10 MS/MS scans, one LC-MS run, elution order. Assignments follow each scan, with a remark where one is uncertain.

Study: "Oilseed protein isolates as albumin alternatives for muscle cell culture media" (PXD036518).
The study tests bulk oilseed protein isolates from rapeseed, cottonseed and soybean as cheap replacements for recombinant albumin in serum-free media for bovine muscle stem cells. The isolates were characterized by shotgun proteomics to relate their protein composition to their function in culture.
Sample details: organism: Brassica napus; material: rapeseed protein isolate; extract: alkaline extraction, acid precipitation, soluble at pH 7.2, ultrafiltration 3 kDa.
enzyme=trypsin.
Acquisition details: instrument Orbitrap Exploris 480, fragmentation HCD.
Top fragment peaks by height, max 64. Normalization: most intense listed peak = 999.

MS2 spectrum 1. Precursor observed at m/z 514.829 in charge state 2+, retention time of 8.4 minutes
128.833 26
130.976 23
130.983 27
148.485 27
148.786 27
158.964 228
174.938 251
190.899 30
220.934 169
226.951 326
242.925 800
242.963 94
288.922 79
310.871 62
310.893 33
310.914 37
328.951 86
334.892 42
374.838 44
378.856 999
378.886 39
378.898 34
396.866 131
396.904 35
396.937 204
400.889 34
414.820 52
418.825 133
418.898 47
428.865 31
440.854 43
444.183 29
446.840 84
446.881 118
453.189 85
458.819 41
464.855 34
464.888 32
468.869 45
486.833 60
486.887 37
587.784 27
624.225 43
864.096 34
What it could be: unassigned

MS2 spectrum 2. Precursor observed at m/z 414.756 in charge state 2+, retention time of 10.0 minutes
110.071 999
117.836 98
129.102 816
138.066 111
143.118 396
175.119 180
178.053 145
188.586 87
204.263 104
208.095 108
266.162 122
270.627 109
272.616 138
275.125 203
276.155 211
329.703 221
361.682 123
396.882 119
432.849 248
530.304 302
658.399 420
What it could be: no confident match

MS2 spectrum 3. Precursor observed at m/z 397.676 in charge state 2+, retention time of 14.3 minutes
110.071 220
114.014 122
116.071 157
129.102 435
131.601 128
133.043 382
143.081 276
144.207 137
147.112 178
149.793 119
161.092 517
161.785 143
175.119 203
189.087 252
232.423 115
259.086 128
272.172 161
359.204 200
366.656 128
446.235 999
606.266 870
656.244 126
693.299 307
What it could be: {"TSC(+57.02)SSPR": 0.98}
Chemical formula: C29H51N11O13S; Calculated mass: 793.3389 Da; Share of listed intensity explained: 62%; Backbone bonds with an ion: 6 of 6; Residues the ladder does not order: none
Labelled peaks: 175.119 [y1]; 272.172 [y2]; 359.204 [y3]; 446.235 [y4]; 606.266 [y5]; 693.299 [y6]; 189.087 [b2]; 161.092 [a2]; 133.043 [Imm-C(cam)]

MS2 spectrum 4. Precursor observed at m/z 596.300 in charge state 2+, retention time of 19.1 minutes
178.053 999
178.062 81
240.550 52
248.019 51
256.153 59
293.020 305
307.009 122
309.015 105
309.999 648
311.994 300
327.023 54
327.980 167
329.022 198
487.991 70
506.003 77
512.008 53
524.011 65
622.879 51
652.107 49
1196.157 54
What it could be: unidentified

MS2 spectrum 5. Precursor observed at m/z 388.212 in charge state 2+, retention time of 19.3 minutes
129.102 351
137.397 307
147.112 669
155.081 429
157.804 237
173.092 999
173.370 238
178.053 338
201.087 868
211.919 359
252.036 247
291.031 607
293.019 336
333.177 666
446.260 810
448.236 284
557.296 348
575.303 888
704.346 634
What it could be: not identified

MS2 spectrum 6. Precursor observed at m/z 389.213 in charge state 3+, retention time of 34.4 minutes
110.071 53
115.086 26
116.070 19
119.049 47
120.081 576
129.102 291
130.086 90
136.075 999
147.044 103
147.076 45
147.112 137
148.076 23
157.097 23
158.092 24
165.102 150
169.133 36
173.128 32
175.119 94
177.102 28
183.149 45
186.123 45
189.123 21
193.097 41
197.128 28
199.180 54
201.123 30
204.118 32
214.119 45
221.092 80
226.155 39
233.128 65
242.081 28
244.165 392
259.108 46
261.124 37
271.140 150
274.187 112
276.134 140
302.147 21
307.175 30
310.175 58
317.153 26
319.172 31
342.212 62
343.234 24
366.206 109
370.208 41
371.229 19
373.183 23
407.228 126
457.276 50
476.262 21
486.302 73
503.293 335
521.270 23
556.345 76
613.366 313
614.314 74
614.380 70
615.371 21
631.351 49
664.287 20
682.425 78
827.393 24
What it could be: {"EKAKSTNPYK": 0.65, "KM(+15.99)PRYMVPK": 0.05}
Another sequence also explains some of the peaks.
Labelled peaks (best match): 147.112 [y1]; 310.175 [y2]; 407.228 [y3]; 204.118 [y3 2+]; 521.270 [y4]; 457.276 [b4]; 129.102 [y1-H2O]; 130.086 [y1-NH3]; 147.076 [y2-NH3 2+]; 136.075 [Imm-Y]

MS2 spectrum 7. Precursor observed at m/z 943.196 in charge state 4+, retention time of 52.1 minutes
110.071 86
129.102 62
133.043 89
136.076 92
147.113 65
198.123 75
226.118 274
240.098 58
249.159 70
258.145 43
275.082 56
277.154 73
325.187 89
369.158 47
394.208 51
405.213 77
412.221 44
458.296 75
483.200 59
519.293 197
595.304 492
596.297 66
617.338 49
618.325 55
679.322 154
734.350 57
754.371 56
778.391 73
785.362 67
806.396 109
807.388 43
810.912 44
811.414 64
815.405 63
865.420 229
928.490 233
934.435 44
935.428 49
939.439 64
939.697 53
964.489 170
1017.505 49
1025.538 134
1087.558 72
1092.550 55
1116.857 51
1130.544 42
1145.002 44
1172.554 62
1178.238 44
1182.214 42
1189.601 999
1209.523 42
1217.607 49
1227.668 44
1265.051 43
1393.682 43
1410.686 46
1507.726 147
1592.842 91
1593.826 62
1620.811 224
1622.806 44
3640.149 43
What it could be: unassigned

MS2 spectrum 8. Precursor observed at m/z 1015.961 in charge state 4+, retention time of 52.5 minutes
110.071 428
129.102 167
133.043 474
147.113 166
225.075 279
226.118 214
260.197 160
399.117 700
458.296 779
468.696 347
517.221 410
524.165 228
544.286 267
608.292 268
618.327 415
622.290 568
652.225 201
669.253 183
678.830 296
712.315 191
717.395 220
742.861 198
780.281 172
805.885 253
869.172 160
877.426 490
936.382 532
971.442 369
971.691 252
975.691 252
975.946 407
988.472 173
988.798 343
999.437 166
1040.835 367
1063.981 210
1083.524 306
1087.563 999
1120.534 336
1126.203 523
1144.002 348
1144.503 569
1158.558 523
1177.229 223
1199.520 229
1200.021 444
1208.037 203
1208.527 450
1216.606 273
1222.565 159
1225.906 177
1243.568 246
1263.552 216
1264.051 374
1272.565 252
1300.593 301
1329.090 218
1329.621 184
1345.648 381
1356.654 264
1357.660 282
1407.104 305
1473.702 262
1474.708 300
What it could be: no peptide assigned

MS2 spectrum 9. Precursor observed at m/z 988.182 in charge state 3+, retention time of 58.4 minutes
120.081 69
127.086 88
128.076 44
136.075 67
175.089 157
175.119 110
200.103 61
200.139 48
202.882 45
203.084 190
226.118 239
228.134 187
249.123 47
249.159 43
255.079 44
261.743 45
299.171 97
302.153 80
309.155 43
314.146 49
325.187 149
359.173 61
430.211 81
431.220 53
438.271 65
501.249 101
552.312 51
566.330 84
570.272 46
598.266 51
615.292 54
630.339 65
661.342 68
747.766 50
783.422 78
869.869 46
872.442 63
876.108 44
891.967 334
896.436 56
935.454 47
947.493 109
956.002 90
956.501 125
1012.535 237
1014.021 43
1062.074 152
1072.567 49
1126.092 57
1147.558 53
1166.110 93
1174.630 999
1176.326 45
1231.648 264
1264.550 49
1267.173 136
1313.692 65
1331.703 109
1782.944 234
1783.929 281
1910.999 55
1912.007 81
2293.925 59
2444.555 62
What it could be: {"AMVQANPQILQPMLQELGKQNPNLMR": 0.90}
Chemical formula: C127H216N38O37S3; Calculated mass: 2961.5351 Da; Share of listed intensity explained: 43%; Backbone bonds with an ion: 9 of 25; Residues the ladder does not order: A1-M2, P7-Q8, I9-K19, Q20-N21, P22-M25
Labelled peaks: 175.119 [y1]; 630.339 [y5]; 872.442 [y7]; 1062.074 [y18 2+]; 1174.630 [y20 2+]; 1231.648 [y21 2+]; 1267.173 [y22 2+]; 203.084 [b2]; 302.153 [b3]; 430.211 [b4]; 501.249 [b5]; 615.292 [b6]; 1166.110 [y20-NH3 2+]; 598.266 [b6-NH3]; 175.089 [a2]; 299.171 [int(VQA)]; 314.146 [int(QAN)]; 325.187 [int(PNL)]; 359.173 [int(MVQ)]

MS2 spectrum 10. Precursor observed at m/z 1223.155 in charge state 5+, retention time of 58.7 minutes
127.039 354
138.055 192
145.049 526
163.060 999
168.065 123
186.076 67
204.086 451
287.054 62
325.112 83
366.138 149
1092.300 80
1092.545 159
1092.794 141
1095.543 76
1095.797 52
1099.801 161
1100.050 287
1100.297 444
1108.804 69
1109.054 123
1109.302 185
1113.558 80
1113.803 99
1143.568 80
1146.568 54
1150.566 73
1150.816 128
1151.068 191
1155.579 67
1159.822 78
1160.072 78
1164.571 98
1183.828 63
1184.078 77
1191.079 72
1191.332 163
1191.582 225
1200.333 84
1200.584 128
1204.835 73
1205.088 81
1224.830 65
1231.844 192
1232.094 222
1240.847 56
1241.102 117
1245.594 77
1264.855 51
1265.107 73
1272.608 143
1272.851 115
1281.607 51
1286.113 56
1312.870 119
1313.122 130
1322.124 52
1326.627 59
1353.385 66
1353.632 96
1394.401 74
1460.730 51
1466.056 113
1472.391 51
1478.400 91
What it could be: none found